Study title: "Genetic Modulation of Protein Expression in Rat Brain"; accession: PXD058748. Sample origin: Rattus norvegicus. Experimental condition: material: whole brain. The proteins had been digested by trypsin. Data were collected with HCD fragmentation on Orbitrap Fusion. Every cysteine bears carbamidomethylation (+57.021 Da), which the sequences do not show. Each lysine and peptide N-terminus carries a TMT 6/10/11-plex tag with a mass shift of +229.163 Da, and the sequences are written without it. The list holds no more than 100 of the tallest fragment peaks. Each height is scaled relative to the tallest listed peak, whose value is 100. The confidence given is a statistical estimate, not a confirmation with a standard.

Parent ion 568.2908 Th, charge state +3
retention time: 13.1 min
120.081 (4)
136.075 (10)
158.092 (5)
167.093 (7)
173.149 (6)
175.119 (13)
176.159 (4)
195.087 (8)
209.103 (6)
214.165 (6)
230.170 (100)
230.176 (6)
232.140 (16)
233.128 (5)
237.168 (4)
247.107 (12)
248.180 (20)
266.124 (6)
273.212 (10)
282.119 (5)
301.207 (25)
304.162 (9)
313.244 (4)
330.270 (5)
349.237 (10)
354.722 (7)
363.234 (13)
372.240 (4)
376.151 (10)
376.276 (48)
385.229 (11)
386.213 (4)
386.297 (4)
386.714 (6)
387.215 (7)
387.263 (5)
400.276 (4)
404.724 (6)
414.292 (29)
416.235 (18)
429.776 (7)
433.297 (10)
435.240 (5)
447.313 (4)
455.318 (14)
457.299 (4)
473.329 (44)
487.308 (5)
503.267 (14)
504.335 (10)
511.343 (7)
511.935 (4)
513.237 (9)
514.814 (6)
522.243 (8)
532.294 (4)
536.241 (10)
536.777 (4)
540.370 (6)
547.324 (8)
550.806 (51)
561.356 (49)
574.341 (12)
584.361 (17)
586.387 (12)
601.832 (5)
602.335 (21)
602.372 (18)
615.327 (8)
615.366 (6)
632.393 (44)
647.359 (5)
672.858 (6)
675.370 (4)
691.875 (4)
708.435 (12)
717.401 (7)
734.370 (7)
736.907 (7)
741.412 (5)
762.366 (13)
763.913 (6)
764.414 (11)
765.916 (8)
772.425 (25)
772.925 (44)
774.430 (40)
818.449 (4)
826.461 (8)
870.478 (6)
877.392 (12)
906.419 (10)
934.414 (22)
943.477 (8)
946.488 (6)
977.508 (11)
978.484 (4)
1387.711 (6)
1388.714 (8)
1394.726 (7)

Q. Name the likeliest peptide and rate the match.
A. ADSVCDGHAGQK
Confidence: 99%

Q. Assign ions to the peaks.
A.
230.17 intact tag
266.12 int(GHA)
273.21 a_1
301.21 b_1
376.28 y_1
385.23 y_5^2
416.24 b_2
487.31 y_2-17
503.27 b_3
504.34 y_2
536.24 b_8^2
561.36 y_3
574.34 a_4
602.34 b_4
615.37 y_4-17
632.39 y_4
734.37 a_5
762.37 b_5
877.39 b_6
906.42 a_7
934.41 b_7

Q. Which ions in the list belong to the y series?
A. y1, y2, y3, y4 and y5.

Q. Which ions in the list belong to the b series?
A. b1, b2, b3, b4, b5, b6, b7 and b8.

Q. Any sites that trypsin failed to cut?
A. Count: 0.